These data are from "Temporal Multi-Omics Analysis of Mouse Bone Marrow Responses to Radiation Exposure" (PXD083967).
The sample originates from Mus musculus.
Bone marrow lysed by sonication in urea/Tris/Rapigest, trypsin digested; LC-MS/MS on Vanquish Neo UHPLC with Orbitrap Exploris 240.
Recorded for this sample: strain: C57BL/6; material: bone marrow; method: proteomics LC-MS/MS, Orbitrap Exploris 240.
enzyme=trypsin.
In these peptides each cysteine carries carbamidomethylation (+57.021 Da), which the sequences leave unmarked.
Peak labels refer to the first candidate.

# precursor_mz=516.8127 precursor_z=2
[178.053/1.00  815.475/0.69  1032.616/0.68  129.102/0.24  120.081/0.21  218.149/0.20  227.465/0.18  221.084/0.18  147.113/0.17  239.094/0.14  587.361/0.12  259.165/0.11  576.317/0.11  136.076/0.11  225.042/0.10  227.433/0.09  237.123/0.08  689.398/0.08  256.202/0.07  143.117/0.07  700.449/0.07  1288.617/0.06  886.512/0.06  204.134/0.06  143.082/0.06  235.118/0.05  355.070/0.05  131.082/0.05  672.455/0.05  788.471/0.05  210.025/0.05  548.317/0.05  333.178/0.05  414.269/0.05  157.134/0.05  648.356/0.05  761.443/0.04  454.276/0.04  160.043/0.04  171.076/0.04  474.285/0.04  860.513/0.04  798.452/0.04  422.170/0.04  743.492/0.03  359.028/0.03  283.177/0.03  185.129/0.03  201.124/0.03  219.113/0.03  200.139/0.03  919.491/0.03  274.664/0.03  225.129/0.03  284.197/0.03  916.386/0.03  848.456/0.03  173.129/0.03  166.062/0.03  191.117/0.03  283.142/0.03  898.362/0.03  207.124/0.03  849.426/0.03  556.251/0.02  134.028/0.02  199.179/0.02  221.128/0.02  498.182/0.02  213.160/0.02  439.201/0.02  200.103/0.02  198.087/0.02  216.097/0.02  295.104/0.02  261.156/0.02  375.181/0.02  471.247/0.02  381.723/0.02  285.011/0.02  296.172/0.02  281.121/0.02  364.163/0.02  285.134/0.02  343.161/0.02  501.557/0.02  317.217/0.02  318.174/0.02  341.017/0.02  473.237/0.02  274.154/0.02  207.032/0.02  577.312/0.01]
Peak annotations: 147.113 is y(1) +K; 218.149 is y(2) +A; 333.178 is y(3) +D; 474.285 is b(4); 587.361 is b(5) +I; 700.449 is b(6) +I; 815.475 is b(7) +D; 886.512 is b(8) +A; 129.102 is y(1)-H2O; 200.139 is y(2)-H2O; 201.124 is y(2)-NH3; 798.452 is b(7)-NH3; 672.455 is a(6); 1032.616 is precursor; 120.081 is imm. F
Assignment: RGLFIIDAK, 0.98
PTMs: none
Chemical formula: C48H81N13O12
Intensity explained: 38%
Cleavages seen: 5 of 8
From protein: Peroxiredoxin-2 (Prdx2, Q61171)
Position in protein: 127-135
Protein's organism: Mus musculus
Peptide ends: one end was not made by the enzyme